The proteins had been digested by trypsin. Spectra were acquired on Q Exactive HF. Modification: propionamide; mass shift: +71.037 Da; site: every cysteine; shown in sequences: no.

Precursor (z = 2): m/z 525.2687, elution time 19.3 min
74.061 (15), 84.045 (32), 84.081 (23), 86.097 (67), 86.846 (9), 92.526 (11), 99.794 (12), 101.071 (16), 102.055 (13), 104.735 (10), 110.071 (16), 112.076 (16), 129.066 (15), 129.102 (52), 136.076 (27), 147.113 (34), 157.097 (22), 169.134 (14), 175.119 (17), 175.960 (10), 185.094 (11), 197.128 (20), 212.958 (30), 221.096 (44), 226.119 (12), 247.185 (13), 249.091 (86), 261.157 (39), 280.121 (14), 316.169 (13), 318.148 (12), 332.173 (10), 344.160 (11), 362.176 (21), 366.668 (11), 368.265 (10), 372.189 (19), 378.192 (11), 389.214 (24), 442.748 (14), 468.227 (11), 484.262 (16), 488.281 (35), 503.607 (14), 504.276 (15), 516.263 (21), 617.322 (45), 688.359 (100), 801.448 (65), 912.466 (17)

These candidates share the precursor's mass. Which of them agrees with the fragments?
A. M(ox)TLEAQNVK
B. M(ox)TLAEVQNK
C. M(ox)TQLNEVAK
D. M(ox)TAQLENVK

B, peptide M(ox)TLAEVQNK. Matched b and y ions by option: 6 for A, 9 for B, 3 for C and 3 for D.

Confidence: firm, 99%
Fragment annotation:
y6: 688.359
b2: 249.091
immonium L/I: 86.097
y7: 801.448
y1-H2O: 129.102
y5: 617.322
a2: 221.096
y2: 261.157
y4: 488.281
y1: 147.113
immonium E-H2O: 84.045
y3: 389.214
immonium K-NH3: 84.081
p-H2O 2+: 516.263
b3: 362.176
y3-NH3: 372.189
immonium Q: 101.071
immonium T: 74.061
y8-H2O 2+: 442.748
immonium E: 102.055
b2-CH4SO: 185.094
b3-H2O: 344.160